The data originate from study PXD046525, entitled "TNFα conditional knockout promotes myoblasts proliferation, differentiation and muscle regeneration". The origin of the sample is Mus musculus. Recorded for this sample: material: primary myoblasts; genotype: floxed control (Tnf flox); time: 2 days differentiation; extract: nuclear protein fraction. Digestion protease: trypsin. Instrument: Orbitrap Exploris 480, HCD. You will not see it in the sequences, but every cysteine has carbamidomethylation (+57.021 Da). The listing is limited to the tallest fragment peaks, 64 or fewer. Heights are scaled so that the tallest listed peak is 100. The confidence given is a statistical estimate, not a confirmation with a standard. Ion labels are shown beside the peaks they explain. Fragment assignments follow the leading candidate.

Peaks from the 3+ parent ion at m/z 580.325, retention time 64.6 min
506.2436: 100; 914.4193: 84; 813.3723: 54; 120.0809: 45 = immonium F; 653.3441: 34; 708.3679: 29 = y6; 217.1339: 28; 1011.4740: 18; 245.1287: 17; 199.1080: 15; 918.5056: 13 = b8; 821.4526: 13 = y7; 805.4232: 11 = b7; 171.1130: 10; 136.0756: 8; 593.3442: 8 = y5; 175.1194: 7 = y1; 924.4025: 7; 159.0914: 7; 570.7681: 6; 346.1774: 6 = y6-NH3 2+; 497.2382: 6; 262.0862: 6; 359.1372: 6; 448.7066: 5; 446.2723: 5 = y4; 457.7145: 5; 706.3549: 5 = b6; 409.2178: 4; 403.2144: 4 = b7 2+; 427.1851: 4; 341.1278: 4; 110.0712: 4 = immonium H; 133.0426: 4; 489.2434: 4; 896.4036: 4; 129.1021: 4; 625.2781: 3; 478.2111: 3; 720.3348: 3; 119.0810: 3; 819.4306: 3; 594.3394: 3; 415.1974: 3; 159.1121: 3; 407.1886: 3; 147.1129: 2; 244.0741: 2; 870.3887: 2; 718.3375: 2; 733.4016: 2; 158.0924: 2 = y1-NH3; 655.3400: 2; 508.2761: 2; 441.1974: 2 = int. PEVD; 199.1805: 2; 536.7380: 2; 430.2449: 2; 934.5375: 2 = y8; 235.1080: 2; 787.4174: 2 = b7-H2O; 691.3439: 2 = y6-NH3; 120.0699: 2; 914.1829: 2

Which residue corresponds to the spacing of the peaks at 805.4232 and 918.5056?
The spacing comes out at 113.0824. That corresponds to leucine or isoleucine (L/I), residue mass 113.0841.

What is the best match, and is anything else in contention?
KHPEVDVLIN[Deamidated]FASLR (very strong, 99%)

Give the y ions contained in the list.
y1, y4, y5, y6, y7 and y8.